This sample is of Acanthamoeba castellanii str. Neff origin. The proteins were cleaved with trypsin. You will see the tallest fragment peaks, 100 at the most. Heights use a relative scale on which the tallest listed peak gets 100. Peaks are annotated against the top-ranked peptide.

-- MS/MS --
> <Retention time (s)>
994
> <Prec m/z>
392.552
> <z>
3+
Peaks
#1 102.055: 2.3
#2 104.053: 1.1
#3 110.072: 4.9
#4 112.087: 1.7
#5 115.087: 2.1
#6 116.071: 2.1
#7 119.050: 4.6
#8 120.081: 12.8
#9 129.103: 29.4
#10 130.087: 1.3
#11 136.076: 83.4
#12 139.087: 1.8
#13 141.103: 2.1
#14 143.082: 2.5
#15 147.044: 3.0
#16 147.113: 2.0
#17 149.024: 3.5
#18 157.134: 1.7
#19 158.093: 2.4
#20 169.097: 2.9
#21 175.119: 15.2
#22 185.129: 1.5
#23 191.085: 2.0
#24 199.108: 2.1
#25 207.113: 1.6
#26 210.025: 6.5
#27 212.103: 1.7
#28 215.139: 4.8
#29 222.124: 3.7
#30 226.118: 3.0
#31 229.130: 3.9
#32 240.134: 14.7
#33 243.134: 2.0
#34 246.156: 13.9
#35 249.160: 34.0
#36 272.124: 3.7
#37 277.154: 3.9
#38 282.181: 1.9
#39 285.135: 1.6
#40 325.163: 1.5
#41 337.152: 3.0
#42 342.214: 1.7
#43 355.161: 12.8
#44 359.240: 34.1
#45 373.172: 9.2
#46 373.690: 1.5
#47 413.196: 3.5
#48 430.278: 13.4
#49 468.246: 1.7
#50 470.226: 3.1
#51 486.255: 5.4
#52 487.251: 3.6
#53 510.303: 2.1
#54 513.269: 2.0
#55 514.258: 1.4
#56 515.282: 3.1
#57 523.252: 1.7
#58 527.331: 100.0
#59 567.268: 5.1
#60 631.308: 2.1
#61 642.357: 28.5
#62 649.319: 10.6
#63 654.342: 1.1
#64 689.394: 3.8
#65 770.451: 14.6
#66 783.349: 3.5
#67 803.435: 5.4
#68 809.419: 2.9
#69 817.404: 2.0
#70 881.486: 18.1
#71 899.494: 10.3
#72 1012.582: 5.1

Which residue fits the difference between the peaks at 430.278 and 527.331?
The residue mass of proline (P) is 97.053, which matches the gap of 97.053.

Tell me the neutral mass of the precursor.
The neutral mass is 1174.634 Da, from (m/z − 1.00728) × 3.

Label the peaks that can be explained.
y_1: 175.119
y_2: 246.156
y_3: 359.240
y_4: 430.278
y_5: 527.331
y_6: 642.357
y_7: 770.451
y_8: 899.494
y_9: 1012.582
b_2: 277.154
b_5: 649.319
b_5 2+: 325.163
b_6 2+: 373.690
b_7: 817.404
y_1-NH3: 158.093
y_2-NH3: 229.130
y_3-NH3: 342.214
y_5-NH3: 510.303
y_8-H2O: 881.486
b_5-H2O: 631.308
a_2: 249.160
int(PA-CO): 141.103
int(AL-CO): 157.134
int(PA): 169.097
int(AL): 185.129
int(IE-CO): 215.139
int(IE): 243.134
int(PAL): 282.181
int(EKD-H2O): 355.161
int(EKD): 373.172
int(EKDP): 470.226
int(IEKD): 486.255
imm E: 102.055
imm R-NH3: 112.087
imm Y: 136.076

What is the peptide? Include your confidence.
YIEKDPALAR, probability 0.99

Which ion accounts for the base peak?
m/z 527.331 is identified as y_5, representing the last 5 residues (PALAR), charge 1+.